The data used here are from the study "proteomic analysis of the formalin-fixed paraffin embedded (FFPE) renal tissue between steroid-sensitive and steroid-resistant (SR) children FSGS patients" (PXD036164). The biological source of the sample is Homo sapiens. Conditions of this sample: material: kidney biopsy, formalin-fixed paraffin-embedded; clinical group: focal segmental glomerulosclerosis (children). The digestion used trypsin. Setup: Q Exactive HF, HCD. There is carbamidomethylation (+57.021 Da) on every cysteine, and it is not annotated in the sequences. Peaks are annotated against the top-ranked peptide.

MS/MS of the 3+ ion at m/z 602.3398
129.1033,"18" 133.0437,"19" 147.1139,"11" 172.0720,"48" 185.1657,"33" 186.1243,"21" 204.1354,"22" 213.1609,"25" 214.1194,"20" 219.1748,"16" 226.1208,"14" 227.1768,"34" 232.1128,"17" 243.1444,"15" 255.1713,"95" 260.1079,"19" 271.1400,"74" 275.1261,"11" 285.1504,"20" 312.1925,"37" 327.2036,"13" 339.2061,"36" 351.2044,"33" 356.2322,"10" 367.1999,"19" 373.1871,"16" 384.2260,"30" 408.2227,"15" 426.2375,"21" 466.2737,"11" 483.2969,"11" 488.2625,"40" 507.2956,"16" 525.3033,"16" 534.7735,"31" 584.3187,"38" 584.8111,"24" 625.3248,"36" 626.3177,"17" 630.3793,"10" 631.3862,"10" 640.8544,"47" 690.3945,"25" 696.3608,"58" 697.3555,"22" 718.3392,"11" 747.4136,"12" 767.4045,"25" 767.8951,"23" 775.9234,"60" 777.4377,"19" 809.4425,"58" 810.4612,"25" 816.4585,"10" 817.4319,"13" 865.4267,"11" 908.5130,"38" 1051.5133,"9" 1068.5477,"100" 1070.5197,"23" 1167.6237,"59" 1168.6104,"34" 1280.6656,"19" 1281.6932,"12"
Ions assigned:
y1+: 147.11
y2+: 204.14
y3+: 351.20
y4+: 488.26
y5+: 625.32
y6+: 696.36
y7+: 809.44
y8+: 908.51
y9+: 1068.55
y9++: 534.77
y10+: 1167.62
y10++: 584.32
y11++: 640.85
y12++: 690.39
y13++: 747.41
y14++: 775.92
b2+: 255.17
b3+: 312.19
b4+: 426.24
b5+: 525.30
y1-H2O+: 129.10
y2-H2O+: 186.12
y9-NH3+: 1051.51
y14-NH3++: 767.40
b4-H2O+: 408.22
b5-H2O+: 507.30
a2+: 227.18
int GN: 172.07
int VL-CO: 185.17
int VL: 213.16
int NV: 214.12
int VC-CO: 232.11
int VC: 260.11
int GNV: 271.14
int HH: 275.13
int NVL: 327.20
int LGNV: 384.23
Imm-C(cam): 133.04
Interpretation: (fo)-LLGNVLVCVLAHHFGK
Probability: 0.65